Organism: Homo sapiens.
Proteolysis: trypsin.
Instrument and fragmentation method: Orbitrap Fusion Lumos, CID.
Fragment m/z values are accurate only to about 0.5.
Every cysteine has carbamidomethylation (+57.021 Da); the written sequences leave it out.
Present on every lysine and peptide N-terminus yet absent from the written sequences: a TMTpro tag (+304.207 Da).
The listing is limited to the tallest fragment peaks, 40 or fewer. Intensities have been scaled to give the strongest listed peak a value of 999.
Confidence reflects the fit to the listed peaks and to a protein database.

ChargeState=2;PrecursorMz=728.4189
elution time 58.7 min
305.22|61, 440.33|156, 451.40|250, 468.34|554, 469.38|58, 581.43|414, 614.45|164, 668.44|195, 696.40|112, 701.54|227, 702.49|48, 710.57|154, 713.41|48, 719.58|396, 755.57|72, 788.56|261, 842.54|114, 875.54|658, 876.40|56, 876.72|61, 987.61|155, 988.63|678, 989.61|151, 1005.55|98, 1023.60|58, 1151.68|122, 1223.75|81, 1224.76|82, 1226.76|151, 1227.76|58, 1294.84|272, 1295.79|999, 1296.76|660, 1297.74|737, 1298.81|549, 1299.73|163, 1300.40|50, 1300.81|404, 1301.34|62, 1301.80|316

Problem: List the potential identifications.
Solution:
  YISSSYK, very strong

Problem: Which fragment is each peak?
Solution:
mz,ion
440.33,a(1)
451.40,y(1)
468.34,b(1)
469.38,b(1) M+1
581.43,b(2)
614.45,y(2)
668.44,b(3)
701.54,y(3)
702.49,y(3) M+1
719.58,p-H2O++
755.57,b(4)
788.56,y(4)
842.54,b(5)
875.54,y(5)
876.40,y(5) M+1
987.61,b(6)-H2O
988.63,y(6)
989.61,y(6) M+1
1005.55,b(6)

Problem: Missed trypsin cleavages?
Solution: Zero.